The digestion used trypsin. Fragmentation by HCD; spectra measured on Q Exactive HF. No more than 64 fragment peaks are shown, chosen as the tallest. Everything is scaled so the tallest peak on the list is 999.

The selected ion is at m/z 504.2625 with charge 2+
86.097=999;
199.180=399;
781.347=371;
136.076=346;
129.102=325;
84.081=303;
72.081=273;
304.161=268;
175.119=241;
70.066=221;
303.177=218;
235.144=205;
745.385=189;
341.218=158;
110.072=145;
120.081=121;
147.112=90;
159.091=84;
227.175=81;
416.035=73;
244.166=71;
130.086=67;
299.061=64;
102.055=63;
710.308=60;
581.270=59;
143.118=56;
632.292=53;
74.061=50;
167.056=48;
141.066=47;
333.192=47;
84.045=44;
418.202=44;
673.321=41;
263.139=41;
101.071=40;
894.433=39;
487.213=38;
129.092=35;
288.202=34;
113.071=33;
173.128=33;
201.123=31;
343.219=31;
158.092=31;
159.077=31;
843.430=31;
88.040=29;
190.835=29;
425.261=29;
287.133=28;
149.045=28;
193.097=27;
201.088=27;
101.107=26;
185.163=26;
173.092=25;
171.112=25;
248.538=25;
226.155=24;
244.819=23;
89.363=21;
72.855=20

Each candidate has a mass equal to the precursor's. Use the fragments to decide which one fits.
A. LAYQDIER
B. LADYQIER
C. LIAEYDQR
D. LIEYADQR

C, which is LIAEYDQR. Looking at matched b and y ions, we get 3 for A, 3 for B, 8 for C and 6 for D.

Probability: 99%
Fragment matches: 84.045 imm. E-18, 86.097 imm. L/I, 88.040 imm. D, 101.071 imm. Q, 102.055 imm. E, 136.076 imm. Y, 158.092 y(1)-17, 173.092 int(AE-28), 175.119 y(1), 199.180 a(2), 201.088 int(AE), 227.175 b(2), 303.177 y(2), 418.202 y(3), 581.270 y(4), 710.308 y(5), 781.347 y(6), 894.433 y(7)